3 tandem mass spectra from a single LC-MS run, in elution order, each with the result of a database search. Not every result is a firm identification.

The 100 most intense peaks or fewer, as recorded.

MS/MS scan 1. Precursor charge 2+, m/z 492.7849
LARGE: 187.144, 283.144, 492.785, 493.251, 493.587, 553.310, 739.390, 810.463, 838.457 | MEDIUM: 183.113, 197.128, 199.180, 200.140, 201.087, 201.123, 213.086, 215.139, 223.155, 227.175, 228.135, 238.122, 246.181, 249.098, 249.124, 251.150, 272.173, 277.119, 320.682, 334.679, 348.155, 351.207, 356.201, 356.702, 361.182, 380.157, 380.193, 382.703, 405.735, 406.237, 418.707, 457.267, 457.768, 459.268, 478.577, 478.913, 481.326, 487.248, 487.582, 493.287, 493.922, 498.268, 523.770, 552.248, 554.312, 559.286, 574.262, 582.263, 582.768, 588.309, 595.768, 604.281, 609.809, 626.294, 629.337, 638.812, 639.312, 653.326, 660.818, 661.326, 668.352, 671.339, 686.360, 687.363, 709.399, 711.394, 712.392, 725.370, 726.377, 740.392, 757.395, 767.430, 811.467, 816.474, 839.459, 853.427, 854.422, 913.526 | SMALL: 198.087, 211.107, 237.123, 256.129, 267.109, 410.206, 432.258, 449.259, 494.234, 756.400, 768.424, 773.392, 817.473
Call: APIRDWVK - fairly confident, 95%
Monoisotopic mass: 983.5553 Da
Precursor mass error: -0.0 ppm
Matched intensity: 31%
From protein: Isocitrate dehydrogenase [NADP] (icd, Q8KFH5)
Position in protein: 465-472
Organism: Chlorobaculum tepidum
Peptide ends: one end was not made by the enzyme
What each peak is:
m/z 246.181: y2
m/z 432.258: y3
m/z 457.267: y7^2
m/z 457.768: y7^2+i
m/z 492.785: precursor^2
m/z 493.287: precursor^2+i
m/z 553.310: b5
m/z 554.312: b5+i
m/z 686.360: y5-NH3
m/z 687.363: y5-NH3+i
m/z 711.394: a6
m/z 712.392: a6+i
m/z 739.390: b6
m/z 740.392: b6+i
m/z 810.463: a7
m/z 811.467: a7+i
m/z 816.474: y6
m/z 817.473: y6+i
m/z 838.457: b7
m/z 839.459: b7+i
m/z 913.526: y7

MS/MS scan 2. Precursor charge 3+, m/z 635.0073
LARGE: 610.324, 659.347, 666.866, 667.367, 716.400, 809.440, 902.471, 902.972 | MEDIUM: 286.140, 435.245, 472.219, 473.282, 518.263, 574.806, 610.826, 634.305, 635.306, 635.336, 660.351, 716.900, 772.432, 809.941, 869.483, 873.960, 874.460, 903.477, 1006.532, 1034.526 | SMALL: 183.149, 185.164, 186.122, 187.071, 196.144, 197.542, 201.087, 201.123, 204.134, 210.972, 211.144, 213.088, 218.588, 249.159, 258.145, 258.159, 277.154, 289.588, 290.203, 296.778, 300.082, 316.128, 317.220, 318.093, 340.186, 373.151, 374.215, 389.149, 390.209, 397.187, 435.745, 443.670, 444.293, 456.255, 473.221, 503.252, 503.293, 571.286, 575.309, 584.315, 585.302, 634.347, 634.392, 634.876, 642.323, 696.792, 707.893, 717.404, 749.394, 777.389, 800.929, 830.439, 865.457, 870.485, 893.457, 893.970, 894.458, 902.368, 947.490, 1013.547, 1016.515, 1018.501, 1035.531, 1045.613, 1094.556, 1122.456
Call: no peptide assigned

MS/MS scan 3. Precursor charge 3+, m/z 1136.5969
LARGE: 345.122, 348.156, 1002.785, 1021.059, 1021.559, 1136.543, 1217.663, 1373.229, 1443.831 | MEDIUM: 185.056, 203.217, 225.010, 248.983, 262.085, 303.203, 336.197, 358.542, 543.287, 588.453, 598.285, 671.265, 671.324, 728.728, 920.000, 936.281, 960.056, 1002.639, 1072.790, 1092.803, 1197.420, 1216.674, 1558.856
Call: GGM[Oxidation]TVSLSGVEAFLPGSQIDVKPVRDFDALVGK picked at isotope +2 - tentative, 55%
What each peak is:
m/z 262.085: b3
m/z 303.203: y3
m/z 345.122: b4-H2O
m/z 348.156: int. EAF
m/z 598.285: int. PGSQID
m/z 1021.059: y19^2
m/z 1021.559: y19^2+i
m/z 1216.674: y11
m/z 1443.831: y13
m/z 1558.856: y14

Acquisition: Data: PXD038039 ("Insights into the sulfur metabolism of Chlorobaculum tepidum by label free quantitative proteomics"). In terms of species, the sample is from Chlorobaculum tepidum TLS. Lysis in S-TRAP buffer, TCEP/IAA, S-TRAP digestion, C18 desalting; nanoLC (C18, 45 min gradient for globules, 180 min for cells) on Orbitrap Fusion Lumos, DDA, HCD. Conditions of this sample: material: whole cell lysate; time: 40 hours post incubation. Protease for the digest: trypsin. Peptides were fragmented with HCD.